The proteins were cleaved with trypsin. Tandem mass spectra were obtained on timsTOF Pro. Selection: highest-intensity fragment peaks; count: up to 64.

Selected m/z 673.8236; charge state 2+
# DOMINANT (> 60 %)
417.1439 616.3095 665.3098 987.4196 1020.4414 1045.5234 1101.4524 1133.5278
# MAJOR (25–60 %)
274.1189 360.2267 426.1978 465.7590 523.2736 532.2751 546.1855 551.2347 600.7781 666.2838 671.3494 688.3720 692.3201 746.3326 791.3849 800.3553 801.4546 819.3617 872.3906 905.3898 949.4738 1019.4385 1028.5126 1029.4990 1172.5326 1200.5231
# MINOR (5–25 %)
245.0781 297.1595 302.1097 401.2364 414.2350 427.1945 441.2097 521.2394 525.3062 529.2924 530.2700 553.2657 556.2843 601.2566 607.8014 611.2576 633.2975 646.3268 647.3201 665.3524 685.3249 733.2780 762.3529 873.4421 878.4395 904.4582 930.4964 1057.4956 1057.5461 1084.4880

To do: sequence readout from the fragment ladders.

The neutral mass calculated from the precursor m/z 673.8236 and charge 2+ is 1345.633 Da.

y series, C-terminal end first, starting from the mass of water plus a proton (19.018):
y? 360.2267: +341.2089 = an unread stretch
y? 532.2751: +172.0484 = a gap that may be D + G (this step gives no order)
y? 688.3720: +156.0969 = R
y? 801.4546: +113.0826 = L/I
y? 930.4964: +129.0418 = E
y? 1045.5234: +115.0270 = D
Whole peptide (MH+) minus the last y ion: 301.12 = a gap that may be D + W (this step gives no order)

The b ladder begins at 1.007 (a proton) and is read from the N-terminus:
b2 302.1097: +301.1024 = a gap that may be D + W (this step gives no order)
b3 417.1439: +115.0342 = D
b4 546.1855: +129.0416 = E
b? 872.3906: +326.2051 = an unread stretch
b? 987.4196: +115.0290 = D
b? 1101.4524: +114.0328 = N
b? 1200.5231: +99.0707 = V
What is left from the last b ion to MH+ less water: 128.11 = K

The complement of y 532.2751 lies 57.02 from b 872.3906: G

So far the sequence reads <gap 301.1024>DELRGDNVK, with masses in place of the unread parts. L is written for L/I.

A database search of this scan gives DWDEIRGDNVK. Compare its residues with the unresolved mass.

Gap 301.1024 -> DW (301.106)
Total: 1345.626 Da calculated, 1345.633 Da from the precursor.

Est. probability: 0.99
What each peak is: y3 360.2267, y5 532.2751, y6 688.3720, y7 801.4546, y7 2+ 401.2364, y8 930.4964, y8 2+ 465.7590, y9 1045.5234, y9 2+ 523.2736, y10 2+ 616.3095, b2 302.1097, b3 417.1439, b4 546.1855, b7 872.3906, b8 987.4196, b9 1101.4524, b9 2+ 551.2347, b10 1200.5231, b10 2+ 600.7781, y6-NH3 671.3494, y9-NH3 1028.5126, y10-NH3 2+ 607.8014, a2 274.1189, a10 1172.5326, precursor-NH3 2+ 665.3098, internal DE 245.0781